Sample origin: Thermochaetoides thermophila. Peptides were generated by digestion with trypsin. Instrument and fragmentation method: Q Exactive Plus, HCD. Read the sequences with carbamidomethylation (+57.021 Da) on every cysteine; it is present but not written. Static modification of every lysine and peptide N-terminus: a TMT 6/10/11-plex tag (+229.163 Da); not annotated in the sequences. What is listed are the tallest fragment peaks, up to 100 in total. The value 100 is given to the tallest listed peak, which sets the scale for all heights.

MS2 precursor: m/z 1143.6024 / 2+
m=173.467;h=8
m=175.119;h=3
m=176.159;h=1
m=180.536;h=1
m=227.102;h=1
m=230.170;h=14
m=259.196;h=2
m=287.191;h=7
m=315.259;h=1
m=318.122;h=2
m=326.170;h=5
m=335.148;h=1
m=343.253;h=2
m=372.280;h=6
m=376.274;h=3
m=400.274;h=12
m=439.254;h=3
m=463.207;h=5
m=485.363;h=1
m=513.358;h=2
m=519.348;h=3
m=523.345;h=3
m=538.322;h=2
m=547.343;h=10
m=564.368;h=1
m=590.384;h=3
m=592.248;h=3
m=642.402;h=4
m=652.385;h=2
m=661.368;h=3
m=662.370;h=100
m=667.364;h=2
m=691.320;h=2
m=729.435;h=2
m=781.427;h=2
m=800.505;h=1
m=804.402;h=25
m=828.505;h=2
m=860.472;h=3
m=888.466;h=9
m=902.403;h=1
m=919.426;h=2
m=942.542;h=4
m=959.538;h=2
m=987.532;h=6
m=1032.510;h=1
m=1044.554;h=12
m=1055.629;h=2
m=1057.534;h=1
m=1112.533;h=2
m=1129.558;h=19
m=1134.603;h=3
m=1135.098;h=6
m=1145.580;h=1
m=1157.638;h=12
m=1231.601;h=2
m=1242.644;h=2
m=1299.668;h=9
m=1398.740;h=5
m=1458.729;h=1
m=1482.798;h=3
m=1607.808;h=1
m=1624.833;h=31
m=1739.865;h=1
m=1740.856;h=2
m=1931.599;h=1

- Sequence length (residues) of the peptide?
  18 amino acid residues.

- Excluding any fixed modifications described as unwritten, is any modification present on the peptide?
  No reportable modification.

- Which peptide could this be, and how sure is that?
  GLFDPEVGIPLDLVEQCR (prob. 0.99)

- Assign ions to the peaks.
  [(175.119, "y1"), (227.102, "int PE"), (230.170, "whole tag"), (259.196, "a1"), (287.191, "b1"), (318.122, "y2-NH3"), (326.170, "int PEV"), (335.148, "y2"), (372.280, "a2"), (400.274, "b2"), (439.254, "int IPLD"), (463.207, "y3"), (519.348, "a3"), (538.322, "int PLDLV"), (547.343, "b3"), (592.248, "y4"), (662.370, "b4"), (667.364, "int PLDLVE"), (691.320, "y5"), (804.402, "y6"), (860.472, "a6"), (888.466, "b6"), (902.403, "y7-NH3"), (919.426, "y7"), (959.538, "a7"), (987.532, "b7"), (1032.510, "y8"), (1044.554, "b8"), (1112.533, "y9-NH3"), (1129.558, "y9"), (1134.603, "precursor-H2O²⁺"), (1135.098, "precursor-NH3²⁺"), (1157.638, "b9"), (1242.644, "y10"), (1299.668, "y11"), (1398.740, "y12"), (1482.798, "b12"), (1607.808, "y14-NH3"), (1624.833, "y14"), (1739.865, "y15"), (1740.856, "y15 13C")]